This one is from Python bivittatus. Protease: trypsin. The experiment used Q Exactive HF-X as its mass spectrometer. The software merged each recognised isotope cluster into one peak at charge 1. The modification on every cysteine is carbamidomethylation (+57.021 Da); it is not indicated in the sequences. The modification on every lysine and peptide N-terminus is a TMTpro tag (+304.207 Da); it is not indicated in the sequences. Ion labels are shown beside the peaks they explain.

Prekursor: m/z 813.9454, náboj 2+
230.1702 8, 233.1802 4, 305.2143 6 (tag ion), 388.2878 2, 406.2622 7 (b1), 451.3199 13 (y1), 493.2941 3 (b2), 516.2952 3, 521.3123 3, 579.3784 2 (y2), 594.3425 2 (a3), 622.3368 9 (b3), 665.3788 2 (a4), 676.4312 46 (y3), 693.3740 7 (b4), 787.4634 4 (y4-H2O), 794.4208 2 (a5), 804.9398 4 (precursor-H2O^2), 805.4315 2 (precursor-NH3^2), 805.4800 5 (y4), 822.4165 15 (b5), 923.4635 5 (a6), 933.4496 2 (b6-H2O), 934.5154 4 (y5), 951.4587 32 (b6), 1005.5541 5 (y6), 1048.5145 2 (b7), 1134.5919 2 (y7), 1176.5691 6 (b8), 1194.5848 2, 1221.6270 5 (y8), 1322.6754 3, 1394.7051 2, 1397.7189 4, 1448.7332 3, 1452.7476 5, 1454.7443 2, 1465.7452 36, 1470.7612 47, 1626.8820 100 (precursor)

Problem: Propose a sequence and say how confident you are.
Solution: {"TSEAEEPQK": "99%"}

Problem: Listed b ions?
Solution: b1, b2, b3, b4, b5, b6, b7 and b8.

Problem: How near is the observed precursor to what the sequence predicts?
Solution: m/z calculated: 813.9452. Resulting error: +0.3 ppm.